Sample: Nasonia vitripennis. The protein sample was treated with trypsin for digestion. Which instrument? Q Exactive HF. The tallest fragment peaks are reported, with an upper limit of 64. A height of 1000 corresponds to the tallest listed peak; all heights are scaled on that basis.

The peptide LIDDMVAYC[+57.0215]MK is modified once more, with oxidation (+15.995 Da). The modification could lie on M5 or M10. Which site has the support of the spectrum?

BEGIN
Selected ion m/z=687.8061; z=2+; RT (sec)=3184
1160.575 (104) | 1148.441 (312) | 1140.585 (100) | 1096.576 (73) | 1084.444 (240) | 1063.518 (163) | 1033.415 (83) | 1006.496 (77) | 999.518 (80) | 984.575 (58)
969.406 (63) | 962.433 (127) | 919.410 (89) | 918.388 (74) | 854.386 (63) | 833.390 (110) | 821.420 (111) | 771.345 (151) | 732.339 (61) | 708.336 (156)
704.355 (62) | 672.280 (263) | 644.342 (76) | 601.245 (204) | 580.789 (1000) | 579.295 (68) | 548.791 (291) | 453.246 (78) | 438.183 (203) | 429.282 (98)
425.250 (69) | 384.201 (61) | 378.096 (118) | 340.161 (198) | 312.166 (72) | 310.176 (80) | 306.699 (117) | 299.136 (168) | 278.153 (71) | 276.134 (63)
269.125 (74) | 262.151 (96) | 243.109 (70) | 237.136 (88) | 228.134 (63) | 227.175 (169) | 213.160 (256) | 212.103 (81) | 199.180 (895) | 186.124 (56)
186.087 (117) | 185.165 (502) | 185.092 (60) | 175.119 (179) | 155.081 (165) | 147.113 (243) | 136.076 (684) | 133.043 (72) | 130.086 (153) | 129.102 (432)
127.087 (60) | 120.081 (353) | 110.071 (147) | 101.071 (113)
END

Localized to M5: LIDDM[+15.9949]VAYC[+57.0215]MK. Ion evidence (y3 at 438.183, y4 at 601.245 and y5 at 672.280) fits M5, not M10.

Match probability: 0.99
Fragment ions: {"y1-18": 129.10, "y1-17": 130.09, "immonium C(cam)": 133.04, "immonium Y": 136.08, "y1": 147.11, "a2": 199.18, "b2": 227.18, "y2": 278.15, "internal DDM[+15.9949]": 378.10, "y3": 438.18, "y4": 601.25, "y5": 672.28, "y6": 771.35, "y7-64": 854.39, "y7": 918.39, "y8": 1033.42, "y9-64": 1084.44, "y9": 1148.44}
Probably co-isolated: LVPGGGAIEM[+15.9949]AVSR, 2+, precursor 686.87. Ions: y1 175.12, b2 213.16, y2 262.15, y6 708.34, y7 821.42, y10 1006.50, y11 1063.52, y12 1160.58